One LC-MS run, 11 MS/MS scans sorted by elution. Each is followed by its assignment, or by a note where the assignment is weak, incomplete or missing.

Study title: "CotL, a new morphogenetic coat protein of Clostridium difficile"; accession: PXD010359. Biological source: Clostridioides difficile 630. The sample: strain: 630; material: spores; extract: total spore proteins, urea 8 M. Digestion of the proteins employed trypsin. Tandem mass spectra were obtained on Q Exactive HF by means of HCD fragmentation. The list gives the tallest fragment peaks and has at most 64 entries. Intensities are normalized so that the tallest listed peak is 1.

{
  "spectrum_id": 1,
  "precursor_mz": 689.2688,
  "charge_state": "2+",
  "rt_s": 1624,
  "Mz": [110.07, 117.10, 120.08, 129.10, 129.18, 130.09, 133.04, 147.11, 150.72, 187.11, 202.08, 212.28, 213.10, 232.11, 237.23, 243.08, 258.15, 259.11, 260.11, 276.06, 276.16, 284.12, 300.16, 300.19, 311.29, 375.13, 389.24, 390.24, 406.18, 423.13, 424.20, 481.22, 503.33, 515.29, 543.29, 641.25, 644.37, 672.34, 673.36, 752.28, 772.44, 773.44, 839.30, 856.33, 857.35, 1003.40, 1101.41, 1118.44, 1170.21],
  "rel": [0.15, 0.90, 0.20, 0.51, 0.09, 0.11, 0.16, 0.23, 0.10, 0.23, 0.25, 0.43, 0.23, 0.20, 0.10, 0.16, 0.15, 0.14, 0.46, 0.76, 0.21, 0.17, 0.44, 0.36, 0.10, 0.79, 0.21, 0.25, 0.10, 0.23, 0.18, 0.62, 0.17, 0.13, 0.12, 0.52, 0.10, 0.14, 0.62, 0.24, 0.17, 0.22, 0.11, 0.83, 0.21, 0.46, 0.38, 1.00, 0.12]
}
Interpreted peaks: {"y2 +HG": 213.10, "y4 +PN": 424.20, "y5 +G": 481.22, "y6 +C(+57.02)": 641.25, "y8 +SQ": 856.33, "y9 +F": 1003.40, "y10 +D": 1118.44, "b2 +VC(+57.02)": 260.11, "b3 +D": 375.13, "y4-H2O": 406.18, "y7-NH3": 752.28, "y8-NH3": 839.30, "y10-NH3": 1101.41, "a2": 232.11, "int(C(+57.02)D)": 276.06, "int(C(+57.02)DF)": 423.13, "H immonium": 110.07, "F immonium": 120.08, "C(cam) immonium": 133.04}
Best hit: VC(+57.02)DFSQC(+57.02)GPNHG 0.99
Formula: C55H80N18O20S2
Explained intensity: 52%
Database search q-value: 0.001
Taxon: Clostridioides difficile

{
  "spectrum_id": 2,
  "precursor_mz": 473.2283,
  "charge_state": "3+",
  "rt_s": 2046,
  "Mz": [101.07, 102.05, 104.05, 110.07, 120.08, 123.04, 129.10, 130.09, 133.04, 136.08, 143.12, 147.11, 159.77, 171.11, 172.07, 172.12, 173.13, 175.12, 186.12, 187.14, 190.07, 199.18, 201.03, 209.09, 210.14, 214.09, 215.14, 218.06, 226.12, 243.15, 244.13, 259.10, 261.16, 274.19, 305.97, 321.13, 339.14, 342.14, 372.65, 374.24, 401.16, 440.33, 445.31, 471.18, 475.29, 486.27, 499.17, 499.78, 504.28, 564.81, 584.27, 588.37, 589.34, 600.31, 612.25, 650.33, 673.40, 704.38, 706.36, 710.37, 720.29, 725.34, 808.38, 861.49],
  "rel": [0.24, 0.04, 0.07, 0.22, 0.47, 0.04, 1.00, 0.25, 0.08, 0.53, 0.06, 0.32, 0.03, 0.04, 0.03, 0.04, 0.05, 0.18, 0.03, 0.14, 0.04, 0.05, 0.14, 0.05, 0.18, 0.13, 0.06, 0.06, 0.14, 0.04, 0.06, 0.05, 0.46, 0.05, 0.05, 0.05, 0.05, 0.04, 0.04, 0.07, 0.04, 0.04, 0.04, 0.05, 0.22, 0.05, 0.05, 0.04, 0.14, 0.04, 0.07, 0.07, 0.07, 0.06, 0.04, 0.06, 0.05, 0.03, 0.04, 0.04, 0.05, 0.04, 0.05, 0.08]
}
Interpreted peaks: {"y1 +K": 147.11, "y2 +N": 261.16, "y3 +I": 374.24, "y4 +T": 475.29, "y5 +L": 588.37, "y7 +C(+57.02)L": 861.49, "y8 2+ +H": 499.78, "y10 2+ +SN": 600.31, "b2 +GC(+57.02)": 218.06, "y1-H2O": 129.10, "y1-NH3": 130.09, "y2-H2O": 243.15, "y2-NH3": 244.13, "a2": 190.07, "int(SNH-H2O)": 321.13, "int(SNH)": 339.14, "int(C(+57.02)SNH)": 499.17, "H immonium": 110.07, "C(cam) immonium": 133.04}
Best hit: GC(+57.02)SNHC(+57.02)LLTINK as its M+1 isotope 0.99
Formula: C57H97N19O19S2
Explained intensity: 45%
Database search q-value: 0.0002
Taxon: Clostridioides difficile

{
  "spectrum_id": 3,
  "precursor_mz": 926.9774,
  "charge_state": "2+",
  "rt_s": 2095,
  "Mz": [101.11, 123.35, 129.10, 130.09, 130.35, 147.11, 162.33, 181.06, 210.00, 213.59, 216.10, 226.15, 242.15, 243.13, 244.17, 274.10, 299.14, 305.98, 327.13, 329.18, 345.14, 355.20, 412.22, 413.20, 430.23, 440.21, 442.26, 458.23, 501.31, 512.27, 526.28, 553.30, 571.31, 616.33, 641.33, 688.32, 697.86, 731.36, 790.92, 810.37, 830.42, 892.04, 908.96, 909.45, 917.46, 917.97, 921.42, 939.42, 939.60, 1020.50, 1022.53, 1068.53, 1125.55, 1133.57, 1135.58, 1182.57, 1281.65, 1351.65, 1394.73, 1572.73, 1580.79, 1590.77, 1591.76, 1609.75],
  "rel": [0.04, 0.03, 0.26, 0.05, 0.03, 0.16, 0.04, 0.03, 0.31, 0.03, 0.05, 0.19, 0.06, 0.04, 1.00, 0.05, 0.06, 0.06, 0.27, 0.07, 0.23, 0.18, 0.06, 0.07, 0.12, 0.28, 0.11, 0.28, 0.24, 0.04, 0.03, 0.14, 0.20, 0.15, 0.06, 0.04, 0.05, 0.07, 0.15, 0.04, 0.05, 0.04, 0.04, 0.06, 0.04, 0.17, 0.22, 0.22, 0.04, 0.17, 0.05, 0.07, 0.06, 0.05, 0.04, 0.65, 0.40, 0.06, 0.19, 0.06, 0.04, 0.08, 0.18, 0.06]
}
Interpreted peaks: {"y1 +K": 147.11, "y2 +P": 244.17, "y4 +KE": 501.31, "y5 +D": 616.33, "y6 +D": 731.36, "y7 +V": 830.42, "y9 +HT": 1068.53, "y10 +G": 1125.55, "y11 +G": 1182.57, "y12 +V": 1281.65, "y12 2+": 641.33, "y13 +L": 1394.73, "y13 2+": 697.86, "b3 +ESG": 274.10, "b4 +A": 345.14, "b5 +L": 458.23, "b6 +L": 571.31, "b11": 1022.53, "b14 +VDD": 1351.65, "y1-H2O": 129.10, "y1-NH3": 130.09, "y2-H2O": 226.15, "y3-H2O": 355.20, "b4-H2O": 327.13, "b5-H2O": 440.21, "b6-H2O": 553.30, "b16-H2O": 1590.77, "b16-NH3": 1591.76, "a5": 430.23, "prec-H2O 2+": 917.46, "prec-NH3 2+": 917.97, "int(SGA)": 216.10, "int(GAL)": 242.15, "int(SGAL)": 329.18, "K immonium": 101.11}
Best hit: ESGALLVGGHTVDDKEPK as its M+1 isotope 0.99
Formula: C79H130N22O29
Explained intensity: 74%
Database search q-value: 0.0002
Taxon: Clostridioides difficile

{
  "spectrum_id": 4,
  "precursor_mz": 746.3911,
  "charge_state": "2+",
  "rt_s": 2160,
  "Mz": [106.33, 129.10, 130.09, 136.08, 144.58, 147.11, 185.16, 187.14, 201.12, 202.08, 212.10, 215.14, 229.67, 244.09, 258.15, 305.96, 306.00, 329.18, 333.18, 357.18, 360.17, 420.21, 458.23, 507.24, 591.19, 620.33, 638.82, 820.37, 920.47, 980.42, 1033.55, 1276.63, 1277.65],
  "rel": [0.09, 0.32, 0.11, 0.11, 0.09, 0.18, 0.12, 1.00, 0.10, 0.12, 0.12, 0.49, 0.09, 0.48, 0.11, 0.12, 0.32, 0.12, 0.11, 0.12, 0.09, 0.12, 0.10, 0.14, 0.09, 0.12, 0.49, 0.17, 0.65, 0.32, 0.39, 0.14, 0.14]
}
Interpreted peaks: {"y1 +K": 147.11, "y3 +GE": 333.18, "y4 +S": 420.21, "y5 +S": 507.24, "y6 +I": 620.33, "y9 +GDK": 920.47, "y10 +L": 1033.55, "y12 +NE": 1276.63, "y12 2+": 638.82, "b2 +TL": 215.14, "b3 +N": 329.18, "b4 +E": 458.23, "y1-H2O": 129.10, "y1-NH3": 130.09, "y2-H2O": 258.15, "a2": 187.14, "int(IS)": 201.12, "int(NE)": 244.09, "int(LNE)": 357.18}
Best hit: TLNELGDKISSGEK as its M+1 isotope 0.99
Formula: C62H107N17O25
Explained intensity: 73%
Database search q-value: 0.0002
Taxon: Clostridioides difficile

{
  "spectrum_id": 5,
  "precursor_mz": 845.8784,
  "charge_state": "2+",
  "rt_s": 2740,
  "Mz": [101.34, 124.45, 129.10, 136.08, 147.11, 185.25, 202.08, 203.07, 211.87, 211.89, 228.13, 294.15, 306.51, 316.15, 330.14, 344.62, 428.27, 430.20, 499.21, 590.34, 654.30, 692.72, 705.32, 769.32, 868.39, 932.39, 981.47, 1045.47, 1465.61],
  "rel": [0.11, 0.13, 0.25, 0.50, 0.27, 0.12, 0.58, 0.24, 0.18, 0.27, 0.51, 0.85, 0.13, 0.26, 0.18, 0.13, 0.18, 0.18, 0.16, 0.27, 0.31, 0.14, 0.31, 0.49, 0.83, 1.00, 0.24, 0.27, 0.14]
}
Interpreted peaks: {"y1 +K": 147.11, "y2 +M(+15.99)": 294.15, "y5 +C(+57.02)TV": 654.30, "y6 +D": 769.32, "y7 +Y": 932.39, "y8 +I": 1045.47, "b2 +SD": 203.07, "b3 +I": 316.15, "b4 +N": 430.20, "y1-H2O": 129.10, "y6-CH4SO": 705.32, "y8-CH4SO": 981.47, "b5-H2O": 499.21, "int(NS)": 202.08, "int(IN)": 228.13, "int(NSQ)": 330.14, "Y immonium": 136.08}
Best hit: SDINSQIYDC(+57.02)TVM(+15.99)K as its M+1 isotope 0.99
Formula: C69H112N18O27S2
Explained intensity: 71%
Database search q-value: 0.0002
Taxon: Clostridioides difficile

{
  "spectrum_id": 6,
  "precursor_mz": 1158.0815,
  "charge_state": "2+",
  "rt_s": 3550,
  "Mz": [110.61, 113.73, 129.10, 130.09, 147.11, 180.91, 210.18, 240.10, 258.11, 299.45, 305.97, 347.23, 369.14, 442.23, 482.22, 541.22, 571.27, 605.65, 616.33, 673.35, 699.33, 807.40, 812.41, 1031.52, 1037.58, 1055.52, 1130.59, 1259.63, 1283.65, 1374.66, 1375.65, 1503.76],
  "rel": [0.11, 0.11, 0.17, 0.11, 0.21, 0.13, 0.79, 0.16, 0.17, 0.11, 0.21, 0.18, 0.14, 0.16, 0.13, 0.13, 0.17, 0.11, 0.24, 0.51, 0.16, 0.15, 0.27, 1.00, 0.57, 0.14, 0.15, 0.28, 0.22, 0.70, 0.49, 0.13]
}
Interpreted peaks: {"y1 +K": 147.11, "y3 +TV": 347.23, "y6 +PGD": 616.33, "y7 +G": 673.35, "y10 +PNF": 1031.52, "y11 +V": 1130.59, "y12 +E": 1259.63, "y13 +N(+0.98)": 1374.66, "b4": 442.23, "b5 +E": 571.27, "b6 +Q": 699.33, "b7 +L": 812.41, "b9 +KN(+0.98)": 1055.52, "b11 +EV": 1283.65, "y1-H2O": 129.10, "y1-NH3": 130.09, "int(EQ-H2O)": 240.10, "int(EQ)": 258.11}
Best hit: AIEQEQLKN(+0.98)EVPNFGPGDTVK as its M+1 isotope 0.90
Formula: C101H160N26O36
Explained intensity: 60%
Taxon: Clostridioides difficile

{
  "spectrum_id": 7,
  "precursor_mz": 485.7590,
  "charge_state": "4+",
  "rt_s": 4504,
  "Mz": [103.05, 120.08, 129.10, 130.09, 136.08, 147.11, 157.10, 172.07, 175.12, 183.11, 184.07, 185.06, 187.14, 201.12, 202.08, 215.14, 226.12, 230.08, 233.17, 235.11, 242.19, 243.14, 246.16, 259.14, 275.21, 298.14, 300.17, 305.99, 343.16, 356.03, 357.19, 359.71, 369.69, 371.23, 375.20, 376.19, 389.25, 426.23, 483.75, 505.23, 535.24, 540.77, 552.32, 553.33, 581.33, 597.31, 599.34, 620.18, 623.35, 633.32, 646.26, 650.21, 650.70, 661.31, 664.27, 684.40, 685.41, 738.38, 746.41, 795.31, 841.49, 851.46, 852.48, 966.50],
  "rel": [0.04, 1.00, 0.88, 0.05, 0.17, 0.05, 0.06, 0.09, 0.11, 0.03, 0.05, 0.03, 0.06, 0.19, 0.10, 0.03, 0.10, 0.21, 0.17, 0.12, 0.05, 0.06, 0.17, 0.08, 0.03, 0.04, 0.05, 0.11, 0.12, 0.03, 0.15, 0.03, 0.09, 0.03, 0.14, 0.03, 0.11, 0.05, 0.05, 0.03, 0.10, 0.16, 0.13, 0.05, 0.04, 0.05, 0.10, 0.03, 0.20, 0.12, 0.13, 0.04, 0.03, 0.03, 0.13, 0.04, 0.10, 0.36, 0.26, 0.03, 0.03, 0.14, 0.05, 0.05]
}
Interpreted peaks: {"y1 +K": 147.11, "y2 +K": 275.21, "y3 +N": 389.25, "y4 +Y": 552.32, "y5 +A": 623.35, "y6 +D": 738.38, "y6 2+": 369.69, "y7 +L": 851.46, "y7 2+": 426.23, "y8 +D": 966.50, "y8 2+": 483.75, "y9 2+ +N": 540.77, "y10 2+ +L": 597.31, "b2 +LK": 242.19, "b3 +E": 371.23, "b5 +LD": 599.34, "b5 2+": 300.17, "b6 +F": 746.41, "y1-H2O": 129.10, "y1-NH3": 130.09, "b5-H2O": 581.33, "b7-H2O": 841.49, "int(ND-CO)": 202.08, "int(ND)": 230.08, "int(AY)": 235.11, "int(NK)": 243.14, "int(LND)": 343.16, "int(ELDF)": 505.23, "F immonium": 120.08, "Y immonium": 136.08}
Best hit: LKELDFLNDLDAYNKK as its M+1 isotope 0.99
Formula: C88H139N21O28
Explained intensity: 64%
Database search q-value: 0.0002

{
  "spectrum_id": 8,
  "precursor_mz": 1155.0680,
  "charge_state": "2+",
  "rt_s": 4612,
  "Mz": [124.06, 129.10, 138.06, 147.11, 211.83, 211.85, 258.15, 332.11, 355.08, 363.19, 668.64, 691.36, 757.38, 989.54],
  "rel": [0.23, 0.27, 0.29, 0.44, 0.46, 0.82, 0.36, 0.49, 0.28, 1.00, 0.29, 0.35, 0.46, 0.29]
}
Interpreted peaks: {"y1 +K": 147.11, "y3 +SE": 363.19, "y6 +NTI": 691.36, "b3 +SED": 332.11, "b7": 757.38, "y1-H2O": 129.10, "y2-H2O": 258.15}
Best hit: SEDIVGRPMNEFLENTISEK as its M+1 isotope 0.85
Formula: C98H158N26O36S
Explained intensity: 56%
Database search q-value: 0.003
Taxon: Clostridioides difficile

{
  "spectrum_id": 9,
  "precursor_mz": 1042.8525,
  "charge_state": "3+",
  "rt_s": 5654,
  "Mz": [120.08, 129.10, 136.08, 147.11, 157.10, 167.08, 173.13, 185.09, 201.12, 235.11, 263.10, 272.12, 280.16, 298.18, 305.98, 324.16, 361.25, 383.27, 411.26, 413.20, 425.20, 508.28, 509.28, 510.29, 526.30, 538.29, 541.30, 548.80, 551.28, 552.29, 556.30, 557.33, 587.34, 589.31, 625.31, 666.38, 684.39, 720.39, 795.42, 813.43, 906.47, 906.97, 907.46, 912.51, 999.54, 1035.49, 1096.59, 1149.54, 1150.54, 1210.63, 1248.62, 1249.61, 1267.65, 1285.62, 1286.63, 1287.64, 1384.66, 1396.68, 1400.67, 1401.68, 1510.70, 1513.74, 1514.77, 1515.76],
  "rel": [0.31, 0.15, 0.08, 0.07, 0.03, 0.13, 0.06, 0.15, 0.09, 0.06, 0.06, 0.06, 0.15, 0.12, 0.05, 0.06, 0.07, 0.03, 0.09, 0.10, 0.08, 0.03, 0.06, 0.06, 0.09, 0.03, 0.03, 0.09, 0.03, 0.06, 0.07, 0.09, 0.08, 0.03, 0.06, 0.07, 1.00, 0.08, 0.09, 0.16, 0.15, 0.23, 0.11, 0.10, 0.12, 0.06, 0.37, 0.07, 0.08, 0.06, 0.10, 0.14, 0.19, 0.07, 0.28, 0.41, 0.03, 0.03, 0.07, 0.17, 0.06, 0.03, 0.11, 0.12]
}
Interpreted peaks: {"y1 +K": 147.11, "y3 +TI": 361.25, "y5 +PE": 587.34, "y6 +P": 684.39, "y7 +E": 813.43, "y8 +V": 912.51, "y9 +S": 999.54, "y10 +P": 1096.59, "y10 2+": 548.80, "y11 +N": 1210.63, "y12 +G": 1267.65, "b5": 557.33, "b6 +Y": 720.39, "b8 +GE": 906.47, "b9 +E": 1035.49, "b10 +N": 1149.54, "b11 +V": 1248.62, "b13 +FD": 1510.70, "y1-H2O": 129.10, "y6-H2O": 666.38, "y7-H2O": 795.42, "int(PS-CO)": 157.10, "int(PS-H2O)": 167.08, "int(LS-CO)": 173.13, "int(PS)": 185.09, "int(LS)": 201.12, "int(FS)": 235.11, "int(FD)": 263.10, "int(EPP)": 324.16, "int(PSVE)": 413.20, "int(PPET)": 425.20, "int(PPETI)": 538.29, "F immonium": 120.08, "Y immonium": 136.08, "b10 iso1": 1150.54}
Best hit: KLSDIYGEENVFDFSIGNPSVEPPETIK as its M+2 isotope 0.98
Formula: C141H214N32O48
Explained intensity: 62%
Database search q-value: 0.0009
Taxon: Clostridioides difficile

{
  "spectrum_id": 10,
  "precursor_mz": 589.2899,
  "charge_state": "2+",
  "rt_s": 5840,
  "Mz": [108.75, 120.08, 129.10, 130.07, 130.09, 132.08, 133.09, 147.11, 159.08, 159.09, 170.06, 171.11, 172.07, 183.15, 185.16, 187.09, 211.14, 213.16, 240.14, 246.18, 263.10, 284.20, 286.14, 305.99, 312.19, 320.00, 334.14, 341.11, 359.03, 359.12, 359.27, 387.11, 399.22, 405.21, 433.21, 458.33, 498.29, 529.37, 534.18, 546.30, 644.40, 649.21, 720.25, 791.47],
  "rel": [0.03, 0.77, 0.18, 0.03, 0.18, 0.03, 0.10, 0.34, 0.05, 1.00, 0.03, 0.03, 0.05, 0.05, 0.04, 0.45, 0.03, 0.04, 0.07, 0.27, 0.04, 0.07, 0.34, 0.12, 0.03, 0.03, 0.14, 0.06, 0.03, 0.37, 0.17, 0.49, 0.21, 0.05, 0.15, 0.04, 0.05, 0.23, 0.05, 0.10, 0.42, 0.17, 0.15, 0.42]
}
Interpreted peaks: {"y1 +K": 147.11, "y2 +V": 246.18, "y3 +I": 359.27, "y4 +V": 458.33, "y5 +A": 529.37, "y6 +D": 644.40, "y7 +F": 791.47, "b3 +C(+39.99)GW": 387.11, "b4 +F": 534.18, "b5 +D": 649.21, "b6 +A": 720.25, "y1-H2O": 129.10, "y1-NH3": 130.09, "a3": 359.12, "int(AV)": 171.11, "int(VI-CO)": 185.16, "int(VI)": 213.16, "int(FD)": 263.10, "int(AVI)": 284.20, "int(DAV)": 286.14, "int(FDA)": 334.14, "int(DAVI)": 399.22, "int(FDAV)": 433.21, "F immonium": 120.08, "W immonium": 159.09}
Best hit: C(+39.99)GWFDAVIVK 0.70

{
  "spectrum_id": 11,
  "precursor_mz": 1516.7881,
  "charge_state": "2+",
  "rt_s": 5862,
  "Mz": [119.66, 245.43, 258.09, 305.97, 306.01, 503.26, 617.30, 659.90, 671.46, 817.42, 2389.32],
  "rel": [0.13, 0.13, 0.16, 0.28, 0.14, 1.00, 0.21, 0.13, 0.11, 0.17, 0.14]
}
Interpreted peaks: {"y4": 503.26, "y5 +N": 617.30, "y7 +SL": 817.42, "int(PC(+57.02))": 258.09}
Best hit: AESSIRDTITINTEEIQSIISLNPC(+57.02)VK as its M+1 isotope 0.60